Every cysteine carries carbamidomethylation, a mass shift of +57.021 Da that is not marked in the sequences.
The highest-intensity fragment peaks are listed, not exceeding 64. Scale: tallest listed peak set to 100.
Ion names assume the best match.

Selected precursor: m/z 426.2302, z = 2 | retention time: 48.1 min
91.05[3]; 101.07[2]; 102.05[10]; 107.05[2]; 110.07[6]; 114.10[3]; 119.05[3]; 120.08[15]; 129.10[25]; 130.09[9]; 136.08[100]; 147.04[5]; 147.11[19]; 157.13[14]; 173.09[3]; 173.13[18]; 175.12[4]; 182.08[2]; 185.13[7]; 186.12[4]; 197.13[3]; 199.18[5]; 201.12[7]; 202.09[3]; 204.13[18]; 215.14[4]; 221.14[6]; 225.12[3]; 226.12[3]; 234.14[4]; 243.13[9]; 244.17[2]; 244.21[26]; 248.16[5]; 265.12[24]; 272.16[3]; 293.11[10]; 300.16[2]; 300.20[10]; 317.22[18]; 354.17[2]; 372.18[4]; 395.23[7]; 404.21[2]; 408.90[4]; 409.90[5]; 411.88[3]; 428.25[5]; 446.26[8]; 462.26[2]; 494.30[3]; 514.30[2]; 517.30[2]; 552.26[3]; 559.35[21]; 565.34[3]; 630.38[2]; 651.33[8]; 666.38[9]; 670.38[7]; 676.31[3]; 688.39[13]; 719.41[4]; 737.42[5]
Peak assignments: {"147.11": "y1 +K", "204.13": "y2 +G", "317.22": "y3 +L", "446.26": "y4 +E", "559.35": "y5 +I", "688.39": "y6 +E", "293.11": "b2 +YE", "129.10": "y1-H2O", "130.09": "y1-NH3", "186.12": "y2-H2O", "428.25": "y4-H2O", "670.38": "y6-H2O", "265.12": "a2", "215.14": "int EI-CO", "225.12": "int EI-H2O", "243.13": "int EI", "300.16": "int ELG", "354.17": "int EIE-H2O", "372.18": "int EIE", "102.05": "imm. E", "136.08": "imm. Y"}
Best candidate: YEIELGK
Confidence: 0.99
Precursor mass error: +2.6 ppm | Explained intensity: 58% | Bonds covered: 6 of 6 | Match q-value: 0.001 | Observed mass: 850.446 Da

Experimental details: This sample is of Entamoeba histolytica HM-1:IMSS origin. Recorded for this sample: strain: HM-1:IMSS; material: trophozoites; genotype: HA-EhRacM overexpression; treatment: DSP crosslinking; medium: BIS medium; extract: anti-HA co-immunoprecipitation eluate. Protease: trypsin. Data were collected on Orbitrap Fusion Lumos.